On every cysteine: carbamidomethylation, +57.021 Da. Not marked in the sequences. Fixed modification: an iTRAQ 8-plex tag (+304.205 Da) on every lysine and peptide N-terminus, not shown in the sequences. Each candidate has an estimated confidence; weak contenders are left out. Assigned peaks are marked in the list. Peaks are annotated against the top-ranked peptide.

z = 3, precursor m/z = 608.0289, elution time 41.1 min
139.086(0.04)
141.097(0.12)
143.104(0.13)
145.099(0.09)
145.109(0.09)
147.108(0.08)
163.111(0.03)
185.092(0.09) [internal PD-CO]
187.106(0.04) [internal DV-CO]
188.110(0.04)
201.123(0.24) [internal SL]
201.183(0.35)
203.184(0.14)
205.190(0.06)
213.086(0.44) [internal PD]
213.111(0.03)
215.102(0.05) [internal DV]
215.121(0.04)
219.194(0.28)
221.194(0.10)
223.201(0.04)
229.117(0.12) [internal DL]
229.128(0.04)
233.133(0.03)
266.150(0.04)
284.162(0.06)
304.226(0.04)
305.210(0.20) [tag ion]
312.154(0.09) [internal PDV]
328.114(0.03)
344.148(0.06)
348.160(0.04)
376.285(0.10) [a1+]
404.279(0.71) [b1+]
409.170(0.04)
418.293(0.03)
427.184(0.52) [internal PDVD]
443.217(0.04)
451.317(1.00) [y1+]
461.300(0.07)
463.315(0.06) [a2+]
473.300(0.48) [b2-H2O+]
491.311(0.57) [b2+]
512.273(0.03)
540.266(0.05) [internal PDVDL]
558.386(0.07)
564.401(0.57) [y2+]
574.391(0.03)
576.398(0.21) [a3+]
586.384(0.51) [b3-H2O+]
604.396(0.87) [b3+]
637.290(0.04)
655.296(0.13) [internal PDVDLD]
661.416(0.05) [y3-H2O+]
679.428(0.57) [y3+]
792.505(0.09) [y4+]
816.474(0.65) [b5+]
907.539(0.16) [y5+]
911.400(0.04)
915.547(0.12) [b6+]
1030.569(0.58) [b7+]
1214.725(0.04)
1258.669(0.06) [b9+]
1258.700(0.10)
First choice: VSLPDVDLDLK [99%]
PTMs: only the fixed ones | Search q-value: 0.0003 | Protein match: AHNAK nucleoprotein (Ahnak, E9Q616) | Position in protein: 1066-1076 | Taxon: Mus musculus | Order not shown by the fragments: P4-D5

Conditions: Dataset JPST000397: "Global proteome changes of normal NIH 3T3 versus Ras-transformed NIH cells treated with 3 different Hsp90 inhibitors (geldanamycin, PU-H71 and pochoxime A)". Sample origin: Mus musculus. Recorded for this sample: material: cultured fibroblast cells; time: 24 h treatment; medium: DMEM with 10% fetal bovine serum; mixed in run: normal NIH-3T3 and Ras-transformed NIH-3T3 cells treated with vehicle (DMSO), geldanamycin, PU-H71 or pochoxime A. Protein cleavage by trypsin. Instrument for these spectra: TripleTOF 5600.